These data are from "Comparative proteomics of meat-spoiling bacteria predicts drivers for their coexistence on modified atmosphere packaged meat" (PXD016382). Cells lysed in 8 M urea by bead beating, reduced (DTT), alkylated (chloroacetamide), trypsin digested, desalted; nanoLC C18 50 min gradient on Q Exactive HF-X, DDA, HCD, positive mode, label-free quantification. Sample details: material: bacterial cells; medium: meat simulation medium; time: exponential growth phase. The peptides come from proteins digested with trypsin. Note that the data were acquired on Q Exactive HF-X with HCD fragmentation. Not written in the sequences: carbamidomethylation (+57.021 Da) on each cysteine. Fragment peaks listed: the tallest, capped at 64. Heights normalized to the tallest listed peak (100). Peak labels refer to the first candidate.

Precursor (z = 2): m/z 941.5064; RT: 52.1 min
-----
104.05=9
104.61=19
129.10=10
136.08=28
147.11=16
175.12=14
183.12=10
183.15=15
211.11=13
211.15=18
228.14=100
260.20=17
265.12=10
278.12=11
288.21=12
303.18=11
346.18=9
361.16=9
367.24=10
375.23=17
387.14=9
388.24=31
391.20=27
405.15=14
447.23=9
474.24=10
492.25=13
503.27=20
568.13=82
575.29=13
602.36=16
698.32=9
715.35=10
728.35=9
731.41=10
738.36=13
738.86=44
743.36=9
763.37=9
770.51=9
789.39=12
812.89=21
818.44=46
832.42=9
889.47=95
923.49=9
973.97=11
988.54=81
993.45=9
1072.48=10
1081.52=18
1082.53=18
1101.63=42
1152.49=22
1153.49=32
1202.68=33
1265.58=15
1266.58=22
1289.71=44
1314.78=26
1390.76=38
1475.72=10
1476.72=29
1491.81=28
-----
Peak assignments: 147.11 -> y1 +K; 260.20 -> y2 +L; 375.23 -> y3 +D; 602.36 -> y5 +NL; 731.41 -> y6 +E; 818.44 -> y7 +S; 889.47 -> y8 +A; 988.54 -> y9 +V; 1101.63 -> y10 +L; 1202.68 -> y11 +T; 1289.71 -> y12 +S; 1390.76 -> y13 +T; 1491.81 -> y14 +T; 228.14 -> b2 +LN; 391.20 -> b3 +Y; 492.25 -> b4 +T; 129.10 -> y1-H2O; 211.11 -> b2-NH3; 474.24 -> b4-H2O; 575.29 -> b5-H2O; 763.37 -> b7-H2O; 265.12 -> internal-YT; 278.12 -> internal-NY; 136.08 -> immonium Y
Best match: LNYTTSTLVASENLDLK
Estimated probability: 0.99
Cleavages seen: 14 of 16
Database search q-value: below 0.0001
Neutral mass: 1880.998 Da
Order not fixed by the main ion series: L1-N2, N13-L14